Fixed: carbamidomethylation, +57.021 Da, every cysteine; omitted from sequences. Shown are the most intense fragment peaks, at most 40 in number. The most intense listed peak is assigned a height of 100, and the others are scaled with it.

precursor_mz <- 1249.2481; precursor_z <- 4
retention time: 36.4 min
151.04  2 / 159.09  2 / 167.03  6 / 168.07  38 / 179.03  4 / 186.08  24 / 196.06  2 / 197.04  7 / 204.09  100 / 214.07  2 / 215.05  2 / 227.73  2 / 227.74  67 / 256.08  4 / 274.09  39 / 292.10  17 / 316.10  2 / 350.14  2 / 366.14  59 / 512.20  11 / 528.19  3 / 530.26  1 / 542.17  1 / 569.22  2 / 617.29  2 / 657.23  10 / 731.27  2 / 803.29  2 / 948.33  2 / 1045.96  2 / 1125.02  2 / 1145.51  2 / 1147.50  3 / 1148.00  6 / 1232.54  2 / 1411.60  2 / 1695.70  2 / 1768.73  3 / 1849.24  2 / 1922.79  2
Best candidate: LDWLGNCSGLNDESYGYK plus an N-glycan near 2903 Da; its composition is open
How sure: 0.90
Explained peaks:
y4	530.26
y5	617.29
y10	1145.51
y11	1232.54
oxonium HexNAc-2H2O	168.07
oxonium HexNAc-H2O	186.08
oxonium HexNAc	204.09
oxonium NeuAc-H2O	274.09
oxonium NeuAc	292.10
oxonium HexHexNAc	366.14
oxonium HexHexNAcFuc	512.20
oxonium Hex2HexNAc	528.19
oxonium HexHexNAcNeuAc	657.23
Y0++	1045.96
Y1++	1147.50
imm W	159.09
Y1++ isotope	1148.00

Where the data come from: The digesting enzyme was trypsin. Frag. method: HCD.